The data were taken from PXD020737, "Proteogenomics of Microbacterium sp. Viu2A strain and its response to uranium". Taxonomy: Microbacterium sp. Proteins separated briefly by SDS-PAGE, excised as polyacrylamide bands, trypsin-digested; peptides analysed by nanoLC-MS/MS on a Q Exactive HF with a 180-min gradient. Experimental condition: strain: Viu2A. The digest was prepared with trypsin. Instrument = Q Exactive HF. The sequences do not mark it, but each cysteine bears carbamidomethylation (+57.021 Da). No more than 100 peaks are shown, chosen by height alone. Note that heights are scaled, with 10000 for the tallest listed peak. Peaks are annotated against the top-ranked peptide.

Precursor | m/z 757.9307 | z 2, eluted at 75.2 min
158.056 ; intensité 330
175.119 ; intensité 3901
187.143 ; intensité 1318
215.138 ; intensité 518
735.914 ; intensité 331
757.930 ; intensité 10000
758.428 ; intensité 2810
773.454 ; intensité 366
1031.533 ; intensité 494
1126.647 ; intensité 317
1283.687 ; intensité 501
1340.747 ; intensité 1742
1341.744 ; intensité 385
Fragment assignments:
mz,ion
175.119,y1 +R
773.454,y7
1031.533,y9 +EE
215.138,b2 +TI
1126.647,b10
1340.747,b12 +VD
1283.687,y11-NH3
187.143,a2
757.930,p++
758.428,p++ 13C
1341.744,b12 13C
Peptide: TIIREELTGIVDR
Reliability: 0.80
Alternative assignments: TIIRDELTAIVDR, 0.10
The fragments do not clearly separate these candidates.
Neutral mass: 1513.847 Da